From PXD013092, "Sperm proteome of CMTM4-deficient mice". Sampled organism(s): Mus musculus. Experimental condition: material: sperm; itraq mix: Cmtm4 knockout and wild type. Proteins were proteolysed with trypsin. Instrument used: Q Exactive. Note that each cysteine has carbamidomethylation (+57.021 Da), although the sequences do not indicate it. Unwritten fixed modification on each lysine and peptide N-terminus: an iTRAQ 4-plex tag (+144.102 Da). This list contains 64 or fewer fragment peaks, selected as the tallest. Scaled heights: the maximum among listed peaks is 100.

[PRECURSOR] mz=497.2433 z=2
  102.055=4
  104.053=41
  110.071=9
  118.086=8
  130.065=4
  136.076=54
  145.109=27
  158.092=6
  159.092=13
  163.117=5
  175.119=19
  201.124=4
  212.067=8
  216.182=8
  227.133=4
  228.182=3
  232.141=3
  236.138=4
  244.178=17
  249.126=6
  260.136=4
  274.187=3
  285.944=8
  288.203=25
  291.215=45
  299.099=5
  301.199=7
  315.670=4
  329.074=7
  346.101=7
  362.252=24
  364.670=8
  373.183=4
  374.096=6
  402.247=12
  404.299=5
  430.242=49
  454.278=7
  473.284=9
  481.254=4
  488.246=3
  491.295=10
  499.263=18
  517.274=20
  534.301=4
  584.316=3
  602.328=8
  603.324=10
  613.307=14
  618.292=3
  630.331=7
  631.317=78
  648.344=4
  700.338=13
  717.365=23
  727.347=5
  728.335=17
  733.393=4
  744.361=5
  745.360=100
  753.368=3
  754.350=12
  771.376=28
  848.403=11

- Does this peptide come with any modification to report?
  No, none.

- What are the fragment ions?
  102.055 -> immonium E, 104.053 -> immonium M, 118.086 -> y1+, 145.109 -> tag ion, 216.182 -> a1+, 244.178 -> b1+, 249.126 -> y2+, 301.199 -> b2+, 402.247 -> a3+, 430.242 -> b3+, 499.263 -> b4-H2O+, 517.274 -> b4+, 603.324 -> a5+, 613.307 -> b5-H2O+, 631.317 -> b5+, 717.365 -> a6+, 727.347 -> b6-H2O+, 728.335 -> b6-NH3+, 745.360 -> b6+

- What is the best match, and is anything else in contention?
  {"VGESNNMV": "very strong"}

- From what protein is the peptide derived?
  Vesicle transport protein GOT1B (Golt1b, Q9CR60), residues 131 to 138.

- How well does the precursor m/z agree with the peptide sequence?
  The calculated m/z equals 497.2432; accordingly, the error equals +0.2 ppm.

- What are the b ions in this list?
  b1, b2, b3, b4, b5 and b6.